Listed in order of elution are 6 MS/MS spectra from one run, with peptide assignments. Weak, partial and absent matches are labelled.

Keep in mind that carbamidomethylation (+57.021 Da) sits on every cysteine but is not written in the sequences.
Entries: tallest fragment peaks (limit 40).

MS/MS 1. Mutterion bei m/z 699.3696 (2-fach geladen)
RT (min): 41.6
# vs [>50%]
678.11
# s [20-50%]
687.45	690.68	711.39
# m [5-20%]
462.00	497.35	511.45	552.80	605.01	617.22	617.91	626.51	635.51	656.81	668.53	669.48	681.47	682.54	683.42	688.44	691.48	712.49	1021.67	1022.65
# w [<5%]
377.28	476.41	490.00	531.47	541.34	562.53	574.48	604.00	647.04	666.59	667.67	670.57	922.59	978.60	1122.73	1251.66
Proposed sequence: [Carbamyl]-GGIRFHPNVTEK - low, 55%
Peak labels: 377.28 [y3] | 476.41 [y4] | 574.48 [b5] | 626.51 [b11++] | 669.48 [y6-H2O] | 670.57 [y6-H2O M+1] | 687.45 [y6] | 688.44 [y6 M+1] | 690.68 [parent-H2O++] | 711.39 [b6] | 712.49 [b6 M+1] | 922.59 [b8] | 1021.67 [b9] | 1022.65 [b9 M+1] | 1122.73 [b10] | 1251.66 [b11]

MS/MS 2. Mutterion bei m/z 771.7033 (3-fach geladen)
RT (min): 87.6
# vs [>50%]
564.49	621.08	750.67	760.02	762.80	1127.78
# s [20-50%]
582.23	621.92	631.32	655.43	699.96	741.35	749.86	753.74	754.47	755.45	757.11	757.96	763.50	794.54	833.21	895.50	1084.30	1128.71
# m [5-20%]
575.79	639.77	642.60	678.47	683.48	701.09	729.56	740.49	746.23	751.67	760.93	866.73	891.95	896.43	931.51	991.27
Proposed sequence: [Carbamyl]-DRPAVTYNGQSWTYGELNAK - very low, 35%
Peak labels: 582.23 [b5] | 631.32 [y6] | 683.48 [b6] | 794.54 [y7] | 866.73 [y15++] | 895.50 [y8] | 896.43 [y8 M+1] | 1084.30 [b19++]

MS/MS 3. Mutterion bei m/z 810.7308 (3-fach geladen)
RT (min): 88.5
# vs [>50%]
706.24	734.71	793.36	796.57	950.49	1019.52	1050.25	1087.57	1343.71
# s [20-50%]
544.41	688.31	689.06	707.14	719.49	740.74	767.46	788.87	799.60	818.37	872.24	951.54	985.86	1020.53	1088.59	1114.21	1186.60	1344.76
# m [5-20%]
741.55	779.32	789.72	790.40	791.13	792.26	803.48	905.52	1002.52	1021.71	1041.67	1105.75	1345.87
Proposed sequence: [Carbamyl]-GEVRAYVSNPQVHFDLNEQGK - moderate, 70%
Peak labels: 544.41 [y9++] | 688.31 [y6] | 706.24 [y12++] | 719.49 [b6] | 734.71 [y19+++] | 740.74 [b13++] | 790.40 [a7] | 803.48 [y7] | 818.37 [b7] | 872.24 [b15++] | 905.52 [b8] | 950.49 [y8] | 951.54 [y8 M+1] | 985.86 [b17++] | 1002.52 [b9-NH3] | 1019.52 [b9] | 1020.53 [b9 M+1] | 1050.25 [b18++] | 1087.57 [y9] | 1088.59 [y9 M+1] | 1114.21 [b19++] | 1186.60 [y10] | 1343.71 [b12] | 1344.76 [b12 M+1]

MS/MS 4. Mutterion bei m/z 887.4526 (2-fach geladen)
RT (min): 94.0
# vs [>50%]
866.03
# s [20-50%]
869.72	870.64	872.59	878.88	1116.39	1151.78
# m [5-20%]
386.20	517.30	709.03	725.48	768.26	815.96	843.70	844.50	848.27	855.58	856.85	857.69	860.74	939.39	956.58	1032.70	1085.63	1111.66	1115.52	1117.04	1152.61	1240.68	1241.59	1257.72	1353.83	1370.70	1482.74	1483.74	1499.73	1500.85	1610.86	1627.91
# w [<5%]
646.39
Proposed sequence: [Carbamyl]-ANEIRDLTTAEIEQK - high, 85%
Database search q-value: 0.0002
Peak labels: 386.20 [y3-H2O] | 517.30 [y4] | 646.39 [y5] | 709.03 [y12++] | 725.48 [b6-NH3] | 855.58 [b7] | 878.88 [parent-H2O++] | 939.39 [b8-NH3] | 956.58 [b8] | 1032.70 [y9] | 1111.66 [b10-NH3] | 1240.68 [b11-NH3] | 1241.59 [b11-NH3 M+1] | 1257.72 [b11] | 1353.83 [b12-NH3] | 1370.70 [b12] | 1482.74 [b13-NH3] | 1483.74 [b13-NH3 M+1] | 1499.73 [b13] | 1500.85 [b13 M+1] | 1610.86 [b14-NH3] | 1627.91 [b14]

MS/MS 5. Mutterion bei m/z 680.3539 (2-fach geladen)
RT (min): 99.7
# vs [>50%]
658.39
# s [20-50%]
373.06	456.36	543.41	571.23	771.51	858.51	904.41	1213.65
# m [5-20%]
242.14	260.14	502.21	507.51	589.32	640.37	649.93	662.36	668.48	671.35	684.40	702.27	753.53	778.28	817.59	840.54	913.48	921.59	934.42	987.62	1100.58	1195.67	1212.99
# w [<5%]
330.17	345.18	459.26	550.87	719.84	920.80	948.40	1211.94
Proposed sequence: [Carbamyl]-SELESIDSPVIK - high, 90%
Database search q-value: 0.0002
Peak labels: 242.14 [b2-H2O] | 260.14 [b2] | 345.18 [a3] | 373.06 [b3] | 456.36 [y4] | 502.21 [b4] | 543.41 [y5] | 550.87 [y10++] | 571.23 [b5-H2O] | 589.32 [b5] | 640.37 [y6-H2O] | 658.39 [y6] | 671.35 [parent-H2O++] | 684.40 [b6-H2O] | 702.27 [b6] | 753.53 [y7-H2O] | 771.51 [y7] | 817.59 [b7] | 840.54 [y8-H2O] | 858.51 [y8] | 904.41 [b8] | 987.62 [y9] | 1100.58 [b10 or y10] | 1195.67 [b11-H2O] | 1213.65 [b11]

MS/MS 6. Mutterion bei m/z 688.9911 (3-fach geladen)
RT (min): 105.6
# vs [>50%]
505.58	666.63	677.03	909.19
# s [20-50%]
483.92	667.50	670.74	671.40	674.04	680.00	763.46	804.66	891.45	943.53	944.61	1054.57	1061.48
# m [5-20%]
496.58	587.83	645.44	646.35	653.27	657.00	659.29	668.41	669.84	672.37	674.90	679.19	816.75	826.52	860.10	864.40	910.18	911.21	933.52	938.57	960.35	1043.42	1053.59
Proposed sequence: [Carbamyl]-EHLSFFEQLQNSQSEAK - moderate, 80%
Peak labels: 587.83 [b9++] | 763.46 [y7] | 816.75 [b13++] | 860.10 [b14++] | 891.45 [y8] | 933.52 [b7] | 960.35 [b16++] | 1061.48 [b8]

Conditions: The sample was prepared from Bacillus subtilis subsp. subtilis str. 168. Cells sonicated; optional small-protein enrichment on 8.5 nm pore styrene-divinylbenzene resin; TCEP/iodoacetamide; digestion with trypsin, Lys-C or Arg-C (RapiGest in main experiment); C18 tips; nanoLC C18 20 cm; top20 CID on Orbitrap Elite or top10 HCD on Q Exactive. Conditions of this sample: strain: 168 trp+; material: cells; extract: Lys-C digest; method: LTQ Orbitrap Elite, CID. Protein digestion was performed with trypsin. Dissociation method: CID. Fragment masses are of low resolution, good to about 0.5 m/z.